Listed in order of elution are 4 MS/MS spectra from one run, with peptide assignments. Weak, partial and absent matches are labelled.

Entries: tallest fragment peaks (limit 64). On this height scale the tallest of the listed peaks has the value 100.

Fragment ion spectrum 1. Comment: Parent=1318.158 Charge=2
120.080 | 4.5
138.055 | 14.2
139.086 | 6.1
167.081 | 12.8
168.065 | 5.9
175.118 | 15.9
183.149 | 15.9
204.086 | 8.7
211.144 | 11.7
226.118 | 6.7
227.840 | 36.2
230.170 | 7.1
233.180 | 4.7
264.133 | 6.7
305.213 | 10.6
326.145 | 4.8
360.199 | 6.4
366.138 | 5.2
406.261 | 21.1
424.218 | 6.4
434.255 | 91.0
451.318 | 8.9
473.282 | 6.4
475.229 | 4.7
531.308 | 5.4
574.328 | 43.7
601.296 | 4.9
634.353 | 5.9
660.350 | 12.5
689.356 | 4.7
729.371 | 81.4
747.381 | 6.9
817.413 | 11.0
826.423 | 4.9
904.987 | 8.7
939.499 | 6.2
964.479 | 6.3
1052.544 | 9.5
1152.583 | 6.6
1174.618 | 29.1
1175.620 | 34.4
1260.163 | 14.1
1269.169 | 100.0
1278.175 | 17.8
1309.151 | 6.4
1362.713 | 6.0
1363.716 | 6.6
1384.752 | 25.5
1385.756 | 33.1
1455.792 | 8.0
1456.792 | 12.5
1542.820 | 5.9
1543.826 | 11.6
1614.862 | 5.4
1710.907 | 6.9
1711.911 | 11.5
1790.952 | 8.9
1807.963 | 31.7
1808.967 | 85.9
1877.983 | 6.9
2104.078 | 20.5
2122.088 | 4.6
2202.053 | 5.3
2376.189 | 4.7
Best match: [TMTpro]-EPES[Phospho]PPASAPIPLFGADTIGQR with an M+1 precursor (99%)
Modified residues: a TMTpro tag on the N-terminus and phosphorylation on S4; Calculated monoisotopic mass: 2633.3063 Da; Neutral mass: 2634.301 Da (M+1 peak)
Fragment matches:
120.080 | 4.5 [F immonium]
138.055 | 14.2 [?]
139.086 | 6.1 [?]
167.081 | 12.8 [?]
168.065 | 5.9 [?]
175.118 | 15.9 [y1]
183.149 | 15.9 [PI-CO internal]
204.086 | 8.7 [?]
211.144 | 11.7 [PI internal]
226.118 | 6.7 [?]
227.840 | 36.2 [?]
230.170 | 7.1 [?]
233.180 | 4.7 [?]
264.133 | 6.7 [?]
305.213 | 10.6 [tag ion]
326.145 | 4.8 [?]
360.199 | 6.4 [y3]
366.138 | 5.2 [?]
406.261 | 21.1 [a1]
424.218 | 6.4 [PPASA internal]
434.255 | 91.0 [b1]
451.318 | 8.9 [?]
473.282 | 6.4 [y4]
475.229 | 4.7 [?]
531.308 | 5.4 [b2]
574.328 | 43.7 [y5]
601.296 | 4.9 [PLFGAD internal]
634.353 | 5.9 [?]
660.350 | 12.5 [b3]
689.356 | 4.7 [y6]
729.371 | 81.4 [b4-H3PO4]
747.381 | 6.9 [?]
817.413 | 11.0 [y8]
826.423 | 4.9 [b5-H3PO4]
904.987 | 8.7 [?]
939.499 | 6.2 [?]
964.479 | 6.3 [y9]
1052.544 | 9.5 [?]
1152.583 | 6.6 [b9-H3PO4]
1174.618 | 29.1 [y11]
1175.620 | 34.4 [y11 M+1]
1260.163 | 14.1 [?]
1269.169 | 100.0 [?]
1278.175 | 17.8 [?]
1309.151 | 6.4 [precursor-NH3^2+]
1362.713 | 6.0 [b11-H3PO4]
1363.716 | 6.6 [b11-H3PO4 M+1]
1384.752 | 25.5 [y13]
1385.756 | 33.1 [y13 M+1]
1455.792 | 8.0 [y14]
1456.792 | 12.5 [y14 M+1]
1542.820 | 5.9 [y15]
1543.826 | 11.6 [y15 M+1]
1614.862 | 5.4 [?]
1710.907 | 6.9 [y17]
1711.911 | 11.5 [y17 M+1]
1790.952 | 8.9 [y18-NH3]
1807.963 | 31.7 [y18]
1808.967 | 85.9 [y18 M+1]
1877.983 | 6.9 [?]
2104.078 | 20.5 [?]
2122.088 | 4.6 [?]
2202.053 | 5.3 [?]
2376.189 | 4.7 [?]

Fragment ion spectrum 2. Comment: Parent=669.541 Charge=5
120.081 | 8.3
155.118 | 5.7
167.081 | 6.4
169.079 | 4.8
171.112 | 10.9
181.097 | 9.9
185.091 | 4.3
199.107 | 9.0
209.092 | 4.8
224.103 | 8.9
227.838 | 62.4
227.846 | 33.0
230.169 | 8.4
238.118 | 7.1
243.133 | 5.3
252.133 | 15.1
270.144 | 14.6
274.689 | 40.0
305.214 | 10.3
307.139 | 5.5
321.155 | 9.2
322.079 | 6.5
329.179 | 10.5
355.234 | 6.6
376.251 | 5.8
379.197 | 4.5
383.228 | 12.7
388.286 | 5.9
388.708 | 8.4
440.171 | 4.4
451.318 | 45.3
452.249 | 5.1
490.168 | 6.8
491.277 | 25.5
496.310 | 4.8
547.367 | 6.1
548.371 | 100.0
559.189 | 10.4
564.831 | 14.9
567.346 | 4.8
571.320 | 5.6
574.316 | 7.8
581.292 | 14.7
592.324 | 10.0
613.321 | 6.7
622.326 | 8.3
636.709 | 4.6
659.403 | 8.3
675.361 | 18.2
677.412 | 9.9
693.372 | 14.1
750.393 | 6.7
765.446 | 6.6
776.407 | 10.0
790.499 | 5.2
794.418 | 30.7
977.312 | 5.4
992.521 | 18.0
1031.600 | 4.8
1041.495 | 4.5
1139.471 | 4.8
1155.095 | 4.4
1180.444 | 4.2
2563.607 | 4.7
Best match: [TMTpro]-ADTTTPTPT[Phospho]AILAPGS[Phospho]PASPPGSLEPK[TMTpro] with an M+1 precursor (50%); alternatively [TMTpro]-ADTTTPTPT[Phospho]AILAPGSPAS[Phospho]PPGSLEPK[TMTpro] with an M+1 precursor (25%); alternatively [TMTpro]-ADTTTPTPTAILAPGS[Phospho]PAS[Phospho]PPGSLEPK[TMTpro] with an M+1 precursor (5%)
Too few site-determining ions to place the modification firmly.
Neutral mass: 3342.669 Da (M+1 peak)
Fragment matches for the leading candidate:
120.081 | 8.3 [?]
155.118 | 5.7 [?]
167.081 | 6.4 [SP-H2O internal]
169.079 | 4.8 [?]
171.112 | 10.9 [TP-CO internal]
181.097 | 9.9 [TP-H2O internal]
185.091 | 4.3 [SP internal]
199.107 | 9.0 [TP internal]
209.092 | 4.8 [?]
224.103 | 8.9 [?]
227.838 | 62.4 [?]
227.846 | 33.0 [?]
230.169 | 8.4 [?]
238.118 | 7.1 [?]
243.133 | 5.3 [LE internal]
252.133 | 15.1 [PPG internal]
270.144 | 14.6 [?]
274.689 | 40.0 [y2^2+]
305.214 | 10.3 [tag ion]
307.139 | 5.5 [?]
321.155 | 9.2 [?]
322.079 | 6.5 [PGS[Phospho] internal]
329.179 | 10.5 [?]
355.234 | 6.6 [?]
376.251 | 5.8 [b1]
379.197 | 4.5 [?]
383.228 | 12.7 [?]
388.286 | 5.9 [?]
388.708 | 8.4 [?]
440.171 | 4.4 [?]
451.318 | 45.3 [y1]
452.249 | 5.1 [PPGSL internal]
490.168 | 6.8 [PGS[Phospho]PA internal]
491.277 | 25.5 [b2]
496.310 | 4.8 [?]
547.367 | 6.1 [?]
548.371 | 100.0 [y2]
559.189 | 10.4 [?]
564.831 | 14.9 [y8^2+]
567.346 | 4.8 [?]
571.320 | 5.6 [?]
574.316 | 7.8 [b3-H2O]
581.292 | 14.7 [PPGSLE internal]
592.324 | 10.0 [b3]
613.321 | 6.7 [?]
622.326 | 8.3 [?]
636.709 | 4.6 [?]
659.403 | 8.3 [y3-H2O]
675.361 | 18.2 [b4-H2O]
677.412 | 9.9 [y3]
693.372 | 14.1 [b4]
750.393 | 6.7 [?]
765.446 | 6.6 [?]
776.407 | 10.0 [b5-H2O]
790.499 | 5.2 [y4]
794.418 | 30.7 [b5]
977.312 | 5.4 [?]
992.521 | 18.0 [b7]
1031.600 | 4.8 [y7]
1041.495 | 4.5 [?]
1139.471 | 4.8 [?]
1155.095 | 4.4 [?]
1180.444 | 4.2 [?]
2563.607 | 4.7 [?]

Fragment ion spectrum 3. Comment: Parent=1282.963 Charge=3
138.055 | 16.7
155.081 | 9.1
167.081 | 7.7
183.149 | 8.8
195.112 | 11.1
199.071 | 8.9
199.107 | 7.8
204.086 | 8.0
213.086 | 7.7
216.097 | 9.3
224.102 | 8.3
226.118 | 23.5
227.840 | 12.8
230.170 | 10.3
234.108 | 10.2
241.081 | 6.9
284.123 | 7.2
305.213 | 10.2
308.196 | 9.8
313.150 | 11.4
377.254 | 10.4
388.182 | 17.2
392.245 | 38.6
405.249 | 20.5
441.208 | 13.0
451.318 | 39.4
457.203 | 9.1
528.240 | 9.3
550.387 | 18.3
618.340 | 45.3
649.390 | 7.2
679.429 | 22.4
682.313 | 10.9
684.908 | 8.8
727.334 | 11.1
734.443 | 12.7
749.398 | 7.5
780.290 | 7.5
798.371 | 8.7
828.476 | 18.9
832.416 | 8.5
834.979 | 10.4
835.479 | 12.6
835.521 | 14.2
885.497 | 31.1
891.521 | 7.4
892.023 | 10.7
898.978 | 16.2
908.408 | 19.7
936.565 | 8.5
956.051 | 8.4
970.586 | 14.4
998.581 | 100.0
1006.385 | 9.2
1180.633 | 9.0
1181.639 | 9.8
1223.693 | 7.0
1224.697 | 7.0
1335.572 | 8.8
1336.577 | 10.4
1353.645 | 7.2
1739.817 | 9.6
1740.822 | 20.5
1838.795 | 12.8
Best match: [TMTpro]-SPEPLGLPQSQSAQALTPPPIPN[Deamidated]GSAPEGPAS[Phospho]PGSQ (90%)
Modified residues: a TMTpro tag on the N-terminus, deamidation on N23 and phosphorylation on S32; Calculated monoisotopic mass: 3845.8685 Da; Neutral mass: 3845.867 Da
Fragment matches:
138.055 | 16.7 [?]
155.081 | 9.1 [?]
167.081 | 7.7 [?]
183.149 | 8.8 [?]
195.112 | 11.1 [?]
199.071 | 8.9 [?]
199.107 | 7.8 [?]
204.086 | 8.0 [?]
213.086 | 7.7 [?]
216.097 | 9.3 [y2-H2O]
224.102 | 8.3 [?]
226.118 | 23.5 [GPA internal]
227.840 | 12.8 [?]
230.170 | 10.3 [?]
234.108 | 10.2 [y2]
241.081 | 6.9 [?]
284.123 | 7.2 [PEG internal]
305.213 | 10.2 [tag ion]
308.196 | 9.8 [PPI internal]
313.150 | 11.4 [PQS internal]
377.254 | 10.4 [?]
388.182 | 17.2 [y4]
392.245 | 38.6 [b1]
405.249 | 20.5 [PPPI internal]
441.208 | 13.0 [PQSQ internal]
451.318 | 39.4 [?]
457.203 | 9.1 [y5-H3PO4]
528.240 | 9.3 [y6-H3PO4]
550.387 | 18.3 [?]
618.340 | 45.3 [b3]
649.390 | 7.2 [?]
679.429 | 22.4 [?]
682.313 | 10.9 [y8-H3PO4]
684.908 | 8.8 [?]
727.334 | 11.1 [?]
734.443 | 12.7 [?]
749.398 | 7.5 [?]
780.290 | 7.5 [y8]
798.371 | 8.7 [?]
828.476 | 18.9 [b5]
832.416 | 8.5 [?]
834.979 | 10.4 [?]
835.479 | 12.6 [?]
835.521 | 14.2 [?]
885.497 | 31.1 [b6]
891.521 | 7.4 [?]
892.023 | 10.7 [?]
898.978 | 16.2 [?]
908.408 | 19.7 [y10-H3PO4]
936.565 | 8.5 [?]
956.051 | 8.4 [?]
970.586 | 14.4 [a7]
998.581 | 100.0 [b7]
1006.385 | 9.2 [y10]
1180.633 | 9.0 [?]
1181.639 | 9.8 [?]
1223.693 | 7.0 [b9]
1224.697 | 7.0 [b9 M+1]
1335.572 | 8.8 [y15-H3PO4]
1336.577 | 10.4 [y15-H3PO4 M+1]
1353.645 | 7.2 [?]
1739.817 | 9.6 [y19-H3PO4]
1740.822 | 20.5 [?]
1838.795 | 12.8 [?]

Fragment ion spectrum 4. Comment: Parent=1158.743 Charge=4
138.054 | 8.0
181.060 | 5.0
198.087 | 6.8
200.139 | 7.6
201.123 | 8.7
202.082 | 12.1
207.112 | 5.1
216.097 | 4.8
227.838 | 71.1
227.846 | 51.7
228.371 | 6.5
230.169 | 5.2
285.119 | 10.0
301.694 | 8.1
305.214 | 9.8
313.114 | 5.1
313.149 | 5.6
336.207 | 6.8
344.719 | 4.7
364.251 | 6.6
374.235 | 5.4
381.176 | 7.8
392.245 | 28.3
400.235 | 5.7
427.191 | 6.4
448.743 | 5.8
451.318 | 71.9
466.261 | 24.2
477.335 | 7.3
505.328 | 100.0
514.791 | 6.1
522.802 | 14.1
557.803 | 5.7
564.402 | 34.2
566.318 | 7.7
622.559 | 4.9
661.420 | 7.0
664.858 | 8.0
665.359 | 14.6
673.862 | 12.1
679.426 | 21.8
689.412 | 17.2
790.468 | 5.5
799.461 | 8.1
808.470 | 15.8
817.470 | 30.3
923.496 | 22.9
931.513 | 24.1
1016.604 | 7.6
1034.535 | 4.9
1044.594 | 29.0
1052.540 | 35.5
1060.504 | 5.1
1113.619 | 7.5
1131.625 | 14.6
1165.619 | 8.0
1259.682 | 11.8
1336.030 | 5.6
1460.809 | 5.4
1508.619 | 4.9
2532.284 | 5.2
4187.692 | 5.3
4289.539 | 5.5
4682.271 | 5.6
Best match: [TMTpro]-SLPSQNLSQS[Phospho]LSNS[Phospho]FNS[Phospho]SYM[Oxidation]SSDNESDIEDEDLK[TMTpro] (5%); alternatively [TMTpro]-SLPSQNLSQS[Phospho]LS[Phospho]NS[Phospho]FNSSYM[Oxidation]SSDNESDIEDEDLK[TMTpro] (5%); alternatively [TMTpro]-SLPSQNLSQSLSNS[Phospho]FNS[Phospho]S[Phospho]YM[Oxidation]SSDNESDIEDEDLK[TMTpro] (5%); alternatively [TMTpro]-SLPSQNLSQS[Phospho]LS[Phospho]NSFNS[Phospho]SYM[Oxidation]SSDNESDIEDEDLK[TMTpro] (5%)
Too few site-determining ions to place the modification firmly.
Neutral mass: 4630.943 Da
Fragment matches for the leading candidate:
138.054 | 8.0 [?]
181.060 | 5.0 [?]
198.087 | 6.8 [SQ-H2O internal]
200.139 | 7.6 [?]
201.123 | 8.7 [LS internal]
202.082 | 12.1 [SN internal]
207.112 | 5.1 [?]
216.097 | 4.8 [SQ internal]
227.838 | 71.1 [?]
227.846 | 51.7 [?]
228.371 | 6.5 [?]
230.169 | 5.2 [?]
285.119 | 10.0 [?]
301.694 | 8.1 [?]
305.214 | 9.8 [tag ion]
313.114 | 5.1 [?]
313.149 | 5.6 [PSQ internal]
336.207 | 6.8 [?]
344.719 | 4.7 [?]
364.251 | 6.6 [a1]
374.235 | 5.4 [?]
381.176 | 7.8 [?]
392.245 | 28.3 [b1]
400.235 | 5.7 [?]
427.191 | 6.4 [PSQN internal]
448.743 | 5.8 [?]
451.318 | 71.9 [y1]
466.261 | 24.2 [?]
477.335 | 7.3 [a2]
505.328 | 100.0 [b2]
514.791 | 6.1 [?]
522.802 | 14.1 [?]
557.803 | 5.7 [?]
564.402 | 34.2 [y2]
566.318 | 7.7 [?]
622.559 | 4.9 [?]
661.420 | 7.0 [y3-H2O]
664.858 | 8.0 [?]
665.359 | 14.6 [?]
673.862 | 12.1 [?]
679.426 | 21.8 [y3]
689.412 | 17.2 [b4]
790.468 | 5.5 [?]
799.461 | 8.1 [b5-H2O]
808.470 | 15.8 [y4]
817.470 | 30.3 [b5]
923.496 | 22.9 [y5]
931.513 | 24.1 [b6]
1016.604 | 7.6 [a7]
1034.535 | 4.9 [y6-H2O]
1044.594 | 29.0 [b7]
1052.540 | 35.5 [y6]
1060.504 | 5.1 [?]
1113.619 | 7.5 [b8-H2O]
1131.625 | 14.6 [b8]
1165.619 | 8.0 [y7]
1259.682 | 11.8 [b9]
1336.030 | 5.6 [?]
1460.809 | 5.4 [?]
1508.619 | 4.9 [?]
2532.284 | 5.2 [?]
4187.692 | 5.3 [?]
4289.539 | 5.5 [?]
4682.271 | 5.6 [?]

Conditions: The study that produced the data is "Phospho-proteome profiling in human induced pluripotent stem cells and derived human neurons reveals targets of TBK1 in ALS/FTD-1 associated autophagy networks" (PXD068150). The sample was sourced from Homo sapiens. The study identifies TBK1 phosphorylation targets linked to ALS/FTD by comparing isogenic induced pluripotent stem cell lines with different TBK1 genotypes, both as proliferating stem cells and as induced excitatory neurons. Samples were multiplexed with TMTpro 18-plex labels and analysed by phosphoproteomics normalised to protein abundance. Sample details: method: TMTpro 18-plex, Orbitrap HCD MS2. The sample was digested using trypsin. Fragmented by HCD.